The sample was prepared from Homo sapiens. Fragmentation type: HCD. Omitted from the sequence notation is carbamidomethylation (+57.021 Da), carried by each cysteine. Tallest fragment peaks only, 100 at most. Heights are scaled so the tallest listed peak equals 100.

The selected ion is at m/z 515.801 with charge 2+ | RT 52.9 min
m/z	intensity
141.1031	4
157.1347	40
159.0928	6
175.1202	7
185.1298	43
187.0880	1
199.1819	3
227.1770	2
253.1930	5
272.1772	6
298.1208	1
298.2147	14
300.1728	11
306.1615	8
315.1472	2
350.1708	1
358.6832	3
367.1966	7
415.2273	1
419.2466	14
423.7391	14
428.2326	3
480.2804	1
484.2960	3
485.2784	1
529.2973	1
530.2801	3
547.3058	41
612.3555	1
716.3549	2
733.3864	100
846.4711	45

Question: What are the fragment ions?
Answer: 175.1202 [y1 +R]; 306.1615 [y2 +M]; 419.2466 [y3 +L]; 547.3058 [y4 +Q]; 733.3864 [y5 +W]; 367.1966 [y5^2+]; 846.4711 [y6 +I]; 423.7391 [y6^2+]; 480.2804 [y7^2+ +L]; 185.1298 [b2 +AL]; 298.2147 [b3 +I]; 484.2960 [b4 +W]; 612.3555 [b5 +Q]; 529.2973 [y4-18]; 530.2801 [y4-17]; 716.3549 [y5-17]; 358.6832 [y5-17^2+]; 415.2273 [y6-17^2+]; 157.1347 [a2]; 199.1819 [int LI-28]; 227.1770 [int LI]; 272.1772 [int IW-28]; 300.1728 [int IW]; 315.1472 [int WQ]; 428.2326 [int IWQ]; 159.0928 [immonium W]

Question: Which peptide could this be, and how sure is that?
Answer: ALIWQLMR, probability 99%

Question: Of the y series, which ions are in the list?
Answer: y1, y2, y3, y4, y5, y6 and y7.

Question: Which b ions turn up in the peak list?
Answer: b2, b3, b4 and b5.

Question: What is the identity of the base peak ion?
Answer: The identity of the m/z 733.3864 peak is y5: the last 5 residues (WQLMR), charge 1+.

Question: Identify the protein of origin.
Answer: Plastin-2 (LCP1, P13796), residues 493 to 500.